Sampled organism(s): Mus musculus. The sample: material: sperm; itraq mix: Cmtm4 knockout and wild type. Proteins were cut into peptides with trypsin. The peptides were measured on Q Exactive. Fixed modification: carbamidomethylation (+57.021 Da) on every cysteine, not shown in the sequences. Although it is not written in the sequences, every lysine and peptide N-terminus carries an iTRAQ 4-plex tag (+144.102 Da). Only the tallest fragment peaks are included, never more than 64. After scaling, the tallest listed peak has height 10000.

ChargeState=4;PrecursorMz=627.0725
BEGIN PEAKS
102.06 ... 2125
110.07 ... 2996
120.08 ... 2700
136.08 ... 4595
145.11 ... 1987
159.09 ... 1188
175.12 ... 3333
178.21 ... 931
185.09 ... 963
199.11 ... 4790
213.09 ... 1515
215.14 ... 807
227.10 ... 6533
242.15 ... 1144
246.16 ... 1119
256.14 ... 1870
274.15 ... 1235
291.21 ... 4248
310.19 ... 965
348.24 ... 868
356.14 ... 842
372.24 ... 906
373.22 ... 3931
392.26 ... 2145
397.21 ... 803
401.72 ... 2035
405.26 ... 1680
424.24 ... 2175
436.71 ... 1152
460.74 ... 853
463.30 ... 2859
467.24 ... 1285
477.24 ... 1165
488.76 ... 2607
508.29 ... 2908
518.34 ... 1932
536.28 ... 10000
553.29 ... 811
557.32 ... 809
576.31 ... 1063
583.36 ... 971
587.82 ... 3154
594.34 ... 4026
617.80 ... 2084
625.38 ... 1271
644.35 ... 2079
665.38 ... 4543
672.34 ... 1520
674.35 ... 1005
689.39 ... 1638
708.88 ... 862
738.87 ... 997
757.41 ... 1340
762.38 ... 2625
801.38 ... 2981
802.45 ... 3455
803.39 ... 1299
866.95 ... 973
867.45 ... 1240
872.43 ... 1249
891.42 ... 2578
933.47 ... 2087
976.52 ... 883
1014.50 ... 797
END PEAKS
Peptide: EVYPEETPELGAIMHAMATK (very strong, 99%)
Precursor mass error: +3.0 ppm; Explained intensity: 61%; Bond coverage: 16 of 19; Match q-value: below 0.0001; Source protein: Glycosaminoglycan xylosylkinase (Fam20b, Q8VCS3); Residues: 75-94; Protein's organism: Mus musculus; Neutral mass: 2504.261 Da; Residues the ladder does not order: P4-E5, G11-I13
Labelled peaks:
- E immonium, 102.06
- H immonium, 110.07
- Y immonium, 136.08
- whole tag, 145.11
- int(TP), 199.11
- int(PE), 227.10
- int(LGA), 242.15
- a1+, 246.16
- b1+, 274.15
- y1+, 291.21
- int(PEE), 356.14
- b2+, 373.22
- y2+, 392.26
- int(PELG), 397.21
- y6++, 401.72
- y3+, 463.30
- y7++, 467.24
- a3+, 508.29
- b3+, 536.28
- y10++, 587.82
- y4+, 594.34
- y11++, 644.35
- y5+, 665.38
- y12++, 708.88
- y13++, 757.41
- b5+, 762.38
- b6+, 891.42
- y7+, 933.47